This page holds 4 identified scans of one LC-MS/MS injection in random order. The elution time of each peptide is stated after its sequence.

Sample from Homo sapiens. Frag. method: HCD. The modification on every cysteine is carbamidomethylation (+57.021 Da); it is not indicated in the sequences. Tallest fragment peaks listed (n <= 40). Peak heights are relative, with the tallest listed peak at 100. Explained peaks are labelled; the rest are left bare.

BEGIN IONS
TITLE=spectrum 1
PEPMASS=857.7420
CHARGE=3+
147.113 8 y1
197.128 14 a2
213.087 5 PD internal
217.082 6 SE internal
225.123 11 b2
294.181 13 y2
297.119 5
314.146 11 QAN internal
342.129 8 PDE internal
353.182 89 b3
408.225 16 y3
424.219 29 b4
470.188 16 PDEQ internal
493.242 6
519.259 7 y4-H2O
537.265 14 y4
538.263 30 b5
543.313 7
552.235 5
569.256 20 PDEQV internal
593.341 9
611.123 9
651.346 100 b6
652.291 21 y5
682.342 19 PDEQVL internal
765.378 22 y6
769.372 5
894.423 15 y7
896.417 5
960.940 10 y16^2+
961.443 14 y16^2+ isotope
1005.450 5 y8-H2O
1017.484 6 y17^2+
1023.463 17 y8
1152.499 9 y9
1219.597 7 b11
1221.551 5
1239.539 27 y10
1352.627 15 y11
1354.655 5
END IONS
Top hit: (pyro)-QIQANLPDEQVLSEEEIDENFK
Posterior probability: 0.99
RT: 52.4 min

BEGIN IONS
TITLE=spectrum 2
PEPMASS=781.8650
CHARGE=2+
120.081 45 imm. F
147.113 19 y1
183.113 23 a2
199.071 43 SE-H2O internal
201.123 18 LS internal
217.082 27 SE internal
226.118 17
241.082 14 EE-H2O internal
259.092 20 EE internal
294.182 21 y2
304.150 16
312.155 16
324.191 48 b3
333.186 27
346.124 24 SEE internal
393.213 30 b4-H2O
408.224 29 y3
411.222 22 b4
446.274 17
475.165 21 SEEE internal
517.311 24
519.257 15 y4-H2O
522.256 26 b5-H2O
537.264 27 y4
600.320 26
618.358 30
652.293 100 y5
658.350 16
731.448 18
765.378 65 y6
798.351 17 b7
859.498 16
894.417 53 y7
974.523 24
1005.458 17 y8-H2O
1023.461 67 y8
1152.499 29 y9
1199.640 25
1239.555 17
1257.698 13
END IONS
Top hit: (pyro)-QVLSEEEIDENFK
Posterior probability: 0.99
RT: 47.7 min

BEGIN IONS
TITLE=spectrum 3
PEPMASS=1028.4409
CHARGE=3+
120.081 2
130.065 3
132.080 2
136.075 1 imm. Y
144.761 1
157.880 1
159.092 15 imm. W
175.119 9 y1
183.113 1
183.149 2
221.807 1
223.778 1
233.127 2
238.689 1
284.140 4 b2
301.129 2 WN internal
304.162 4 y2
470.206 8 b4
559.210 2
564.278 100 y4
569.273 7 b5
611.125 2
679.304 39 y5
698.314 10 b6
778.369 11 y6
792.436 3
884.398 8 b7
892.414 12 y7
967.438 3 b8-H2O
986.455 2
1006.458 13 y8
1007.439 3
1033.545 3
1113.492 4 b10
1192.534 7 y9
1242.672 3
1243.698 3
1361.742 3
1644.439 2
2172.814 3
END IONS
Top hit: PWGEVEWTGAWSDSSSEWNNVDPYER
Posterior probability: 0.99
RT: 55.3 min

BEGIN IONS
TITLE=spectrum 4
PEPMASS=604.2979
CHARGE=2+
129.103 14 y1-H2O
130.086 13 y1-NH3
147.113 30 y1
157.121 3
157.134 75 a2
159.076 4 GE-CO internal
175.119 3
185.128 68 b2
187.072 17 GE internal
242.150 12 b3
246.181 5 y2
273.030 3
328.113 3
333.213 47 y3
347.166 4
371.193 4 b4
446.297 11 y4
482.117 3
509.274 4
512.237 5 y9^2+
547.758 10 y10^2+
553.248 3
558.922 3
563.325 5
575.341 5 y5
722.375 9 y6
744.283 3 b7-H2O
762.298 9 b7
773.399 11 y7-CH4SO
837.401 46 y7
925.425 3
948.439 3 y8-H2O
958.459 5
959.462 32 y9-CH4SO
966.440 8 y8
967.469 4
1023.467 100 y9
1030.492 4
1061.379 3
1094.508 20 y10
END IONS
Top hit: LAGEDM(ox)EISVK
Posterior probability: 0.99
RT: 32.8 min